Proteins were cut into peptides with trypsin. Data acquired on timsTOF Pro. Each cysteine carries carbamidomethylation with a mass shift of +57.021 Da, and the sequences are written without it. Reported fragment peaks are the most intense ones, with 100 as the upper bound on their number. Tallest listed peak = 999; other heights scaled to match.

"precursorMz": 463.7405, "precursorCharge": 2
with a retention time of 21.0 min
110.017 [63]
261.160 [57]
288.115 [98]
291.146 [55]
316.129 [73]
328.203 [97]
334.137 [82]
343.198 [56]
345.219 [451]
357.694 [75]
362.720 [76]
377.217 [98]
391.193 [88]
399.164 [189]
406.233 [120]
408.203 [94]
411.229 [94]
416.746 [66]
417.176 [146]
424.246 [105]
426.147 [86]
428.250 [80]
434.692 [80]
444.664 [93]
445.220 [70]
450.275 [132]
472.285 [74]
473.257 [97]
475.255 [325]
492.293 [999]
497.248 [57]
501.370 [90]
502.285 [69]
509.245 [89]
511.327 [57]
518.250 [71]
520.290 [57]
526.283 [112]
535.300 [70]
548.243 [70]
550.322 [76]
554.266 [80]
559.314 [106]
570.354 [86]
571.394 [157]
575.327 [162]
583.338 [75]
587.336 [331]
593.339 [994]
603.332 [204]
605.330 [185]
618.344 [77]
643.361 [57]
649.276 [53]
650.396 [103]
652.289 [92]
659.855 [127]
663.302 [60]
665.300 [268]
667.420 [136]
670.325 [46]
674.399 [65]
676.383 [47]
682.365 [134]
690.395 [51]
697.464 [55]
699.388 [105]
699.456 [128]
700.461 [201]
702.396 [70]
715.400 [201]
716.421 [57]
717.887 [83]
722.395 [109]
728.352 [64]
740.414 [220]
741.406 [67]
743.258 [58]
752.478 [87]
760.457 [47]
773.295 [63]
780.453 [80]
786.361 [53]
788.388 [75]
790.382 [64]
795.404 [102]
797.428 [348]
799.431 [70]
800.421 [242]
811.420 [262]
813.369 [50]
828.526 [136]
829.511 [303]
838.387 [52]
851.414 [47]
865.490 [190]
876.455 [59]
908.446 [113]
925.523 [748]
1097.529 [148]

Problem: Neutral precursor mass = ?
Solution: 925.466 Da; that is (m/z − 1.00728) times 2.

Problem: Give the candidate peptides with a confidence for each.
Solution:
- EGFTFLGR | 99%

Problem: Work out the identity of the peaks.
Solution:
y3	345.219
y4	492.293
y5	593.339
y6	740.414
y7	797.428
b3	334.137
y3-NH3	328.203
y5-H2O	575.327
y6-H2O	722.395
b3-H2O	316.129
b4-H2O	417.176

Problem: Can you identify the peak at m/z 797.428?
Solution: Ion: y7. m/z: 797.428. Corresponds to the last 7 residues (GFTFLGR), charge 1+.

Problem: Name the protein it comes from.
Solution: Roundabout homolog 2 (Robo2, Q7TPD3), residues 458 to 465.

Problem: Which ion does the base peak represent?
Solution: The signal at m/z 492.293 is annotated y4: the last 4 residues (FLGR), charge 1+.